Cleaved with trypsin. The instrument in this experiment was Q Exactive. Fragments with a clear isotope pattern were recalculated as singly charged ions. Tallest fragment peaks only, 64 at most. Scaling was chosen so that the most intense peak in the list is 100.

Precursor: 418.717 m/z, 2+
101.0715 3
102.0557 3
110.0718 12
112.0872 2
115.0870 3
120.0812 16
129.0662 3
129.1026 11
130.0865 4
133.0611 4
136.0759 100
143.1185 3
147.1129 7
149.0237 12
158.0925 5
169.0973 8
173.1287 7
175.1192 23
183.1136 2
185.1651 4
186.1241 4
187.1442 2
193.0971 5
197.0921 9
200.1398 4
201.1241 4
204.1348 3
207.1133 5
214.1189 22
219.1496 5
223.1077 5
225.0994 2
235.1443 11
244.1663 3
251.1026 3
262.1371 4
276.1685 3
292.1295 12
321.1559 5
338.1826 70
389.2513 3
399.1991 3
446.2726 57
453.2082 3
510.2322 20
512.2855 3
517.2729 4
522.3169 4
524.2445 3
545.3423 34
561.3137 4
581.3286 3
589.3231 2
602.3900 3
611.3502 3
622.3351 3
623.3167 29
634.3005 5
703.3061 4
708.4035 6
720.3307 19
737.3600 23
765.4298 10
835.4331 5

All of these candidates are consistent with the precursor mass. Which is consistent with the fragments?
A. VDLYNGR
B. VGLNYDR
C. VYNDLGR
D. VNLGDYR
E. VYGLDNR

D, i.e. VNLGDYR. Matched b and y fragment ions: 3 for A, 3 for B, 2 for C, 7 for D and 3 for E.

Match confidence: confident
Fragment annotation: immonium R-NH3 at 112.0872 | immonium Y at 136.0759 | y_1-NH3 at 158.0925 | y_1 at 175.1192 | a_2 at 186.1241 | b_2-NH3 at 197.0921 | b_2 at 214.1189 | y_2-NH3 at 321.1559 | y_2 at 338.1826 | y_3 at 453.2082 | y_4 at 510.2322 | y_5 at 623.3167 | y_6-NH3 at 720.3307 | y_6 at 737.3600